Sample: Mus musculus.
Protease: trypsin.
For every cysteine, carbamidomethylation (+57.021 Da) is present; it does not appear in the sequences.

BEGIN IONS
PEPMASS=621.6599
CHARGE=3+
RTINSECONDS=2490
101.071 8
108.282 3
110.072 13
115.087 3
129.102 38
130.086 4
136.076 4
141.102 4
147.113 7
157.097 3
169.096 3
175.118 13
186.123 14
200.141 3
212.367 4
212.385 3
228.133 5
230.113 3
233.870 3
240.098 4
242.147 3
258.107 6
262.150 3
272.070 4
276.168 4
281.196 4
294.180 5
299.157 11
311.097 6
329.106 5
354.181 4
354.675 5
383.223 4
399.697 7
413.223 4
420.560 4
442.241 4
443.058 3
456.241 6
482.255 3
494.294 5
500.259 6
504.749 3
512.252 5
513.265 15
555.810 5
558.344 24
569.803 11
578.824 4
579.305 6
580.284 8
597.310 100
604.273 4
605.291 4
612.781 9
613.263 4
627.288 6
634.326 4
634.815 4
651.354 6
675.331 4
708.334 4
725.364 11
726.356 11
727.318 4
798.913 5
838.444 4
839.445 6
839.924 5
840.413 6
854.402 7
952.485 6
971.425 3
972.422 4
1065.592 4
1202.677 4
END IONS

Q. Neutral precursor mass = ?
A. 1861.958 Da, which is the difference m/z − 1.00728 multiplied by 3.

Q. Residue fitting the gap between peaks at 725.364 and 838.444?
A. The interval measures 113.080 and matches leucine or isoleucine (L/I), residue mass 113.084.

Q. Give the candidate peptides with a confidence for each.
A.
1. GKLTNHM[Oxidation]INLQPSHTR [99%]

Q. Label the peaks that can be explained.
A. 101.071 imm(Q), 110.072 imm(H), 141.102 b3-H2O²⁺, 169.096 b2-NH3, 175.118 y1, 186.123 b2, 200.141 internal IN-CO, 228.133 internal IN, 242.147 internal LQ, 276.168 y2, 281.196 b3-H2O, 299.157 y5²⁺, 354.181 y6-H2O²⁺, 354.675 y6-NH3²⁺, 383.223 b4-NH3, 399.697 b7²⁺, 413.223 y3, 456.241 b8²⁺, 482.255 y4-H2O, 500.259 y4, 504.749 b9-NH3²⁺, 513.265 b9²⁺, 569.803 b10²⁺, 579.305 y5-H2O, 580.284 y5-NH3, 597.310 y5, 634.326 b6-NH3, 651.354 b6, 675.331 y11²⁺, 708.334 y6-NH3, 725.364 y6, 838.444 y7, 952.485 y8, 1065.592 y9

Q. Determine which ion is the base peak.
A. m/z 597.310 represents y5, namely the last 5 residues (PSHTR), charge 1+.